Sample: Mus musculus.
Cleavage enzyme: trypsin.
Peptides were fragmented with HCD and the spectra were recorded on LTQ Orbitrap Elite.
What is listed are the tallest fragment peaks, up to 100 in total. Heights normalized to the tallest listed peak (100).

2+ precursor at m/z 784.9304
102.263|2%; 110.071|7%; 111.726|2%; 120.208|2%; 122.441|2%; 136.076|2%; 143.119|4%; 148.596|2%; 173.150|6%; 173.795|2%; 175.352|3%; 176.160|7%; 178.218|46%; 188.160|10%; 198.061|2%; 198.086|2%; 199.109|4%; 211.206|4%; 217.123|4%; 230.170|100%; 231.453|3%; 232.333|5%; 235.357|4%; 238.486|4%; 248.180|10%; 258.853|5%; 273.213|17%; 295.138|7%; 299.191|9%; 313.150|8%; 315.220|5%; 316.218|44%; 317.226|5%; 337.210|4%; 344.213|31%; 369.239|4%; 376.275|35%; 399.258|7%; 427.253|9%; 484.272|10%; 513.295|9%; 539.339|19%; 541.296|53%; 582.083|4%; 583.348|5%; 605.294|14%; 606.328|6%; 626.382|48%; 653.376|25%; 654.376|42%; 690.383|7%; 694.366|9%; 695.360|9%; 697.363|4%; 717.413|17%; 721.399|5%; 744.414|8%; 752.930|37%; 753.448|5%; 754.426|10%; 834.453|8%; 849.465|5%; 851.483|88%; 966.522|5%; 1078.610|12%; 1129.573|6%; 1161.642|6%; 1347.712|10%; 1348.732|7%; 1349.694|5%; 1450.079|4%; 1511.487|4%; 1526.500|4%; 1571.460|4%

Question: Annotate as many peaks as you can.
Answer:
ion	m/z
y1	376.275
y2	539.339
y3	653.376
y4	754.426
y5	851.483
y8	1078.610
b1	344.213
b4	605.294
y5-NH3	834.453
y9-CH4SO	1161.642
b2-CH4SO	427.253
b3-CH4SO	484.272
b4-CH4SO	541.296
b5-CH4SO	654.376
b8-CH4SO	966.522
a1	316.218
precursor-CH4SO++	752.930
internal-PTN-H2O	295.138
internal-PTN	313.150
Imm-Y	136.076
cleaved tag	230.170

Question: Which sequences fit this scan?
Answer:
1. [TMT6plex]-NM[Oxidation]GGIPTNYK[TMT6plex] 99%

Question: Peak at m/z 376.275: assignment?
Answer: Ion: y1. m/z: 376.275. Corresponds to the last residue (K), charge 1+.

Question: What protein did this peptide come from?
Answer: Succinate dehydrogenase [ubiquinone] flavoprotein subunit, mitochondrial (Sdha, Q8K2B3), residues 409 to 418.